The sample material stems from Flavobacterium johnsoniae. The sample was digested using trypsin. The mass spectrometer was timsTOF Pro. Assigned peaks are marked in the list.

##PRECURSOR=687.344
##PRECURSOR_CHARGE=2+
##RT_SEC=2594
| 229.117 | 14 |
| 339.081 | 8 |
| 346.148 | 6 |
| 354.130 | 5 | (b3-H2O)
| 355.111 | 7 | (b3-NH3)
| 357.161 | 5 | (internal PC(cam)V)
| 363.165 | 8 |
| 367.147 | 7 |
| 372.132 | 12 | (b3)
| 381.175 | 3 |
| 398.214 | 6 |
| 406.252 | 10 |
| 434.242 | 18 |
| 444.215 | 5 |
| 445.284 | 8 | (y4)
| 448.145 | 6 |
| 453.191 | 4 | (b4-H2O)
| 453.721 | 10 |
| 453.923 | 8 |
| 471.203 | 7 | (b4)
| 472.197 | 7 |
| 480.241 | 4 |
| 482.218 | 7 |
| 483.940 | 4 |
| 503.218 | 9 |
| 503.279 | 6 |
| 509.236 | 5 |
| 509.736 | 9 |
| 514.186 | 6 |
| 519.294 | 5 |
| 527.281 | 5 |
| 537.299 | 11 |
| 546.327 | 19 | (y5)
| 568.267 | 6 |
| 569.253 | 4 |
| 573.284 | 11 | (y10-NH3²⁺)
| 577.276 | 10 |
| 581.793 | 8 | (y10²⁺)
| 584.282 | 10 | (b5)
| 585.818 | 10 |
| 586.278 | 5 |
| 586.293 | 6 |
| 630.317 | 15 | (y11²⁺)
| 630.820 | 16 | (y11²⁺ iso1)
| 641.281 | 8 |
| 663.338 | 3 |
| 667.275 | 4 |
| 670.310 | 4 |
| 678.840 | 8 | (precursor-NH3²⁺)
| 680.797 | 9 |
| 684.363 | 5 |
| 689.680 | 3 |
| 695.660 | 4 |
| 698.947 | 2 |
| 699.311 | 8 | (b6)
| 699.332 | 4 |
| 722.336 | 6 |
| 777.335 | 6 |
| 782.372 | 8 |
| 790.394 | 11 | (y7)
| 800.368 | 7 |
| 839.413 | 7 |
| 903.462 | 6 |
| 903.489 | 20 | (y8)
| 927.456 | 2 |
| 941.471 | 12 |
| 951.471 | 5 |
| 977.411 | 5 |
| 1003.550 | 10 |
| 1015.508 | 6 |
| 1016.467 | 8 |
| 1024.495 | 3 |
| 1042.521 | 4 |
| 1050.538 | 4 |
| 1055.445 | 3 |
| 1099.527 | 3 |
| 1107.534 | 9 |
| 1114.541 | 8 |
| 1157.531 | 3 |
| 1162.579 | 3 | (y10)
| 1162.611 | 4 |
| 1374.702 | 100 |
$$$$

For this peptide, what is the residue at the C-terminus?
The residue is lysine (K).

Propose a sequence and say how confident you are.
NPC(cam)VIDETANLK - near certain

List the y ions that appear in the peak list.
y4, y5, y7, y8, y10 and y11.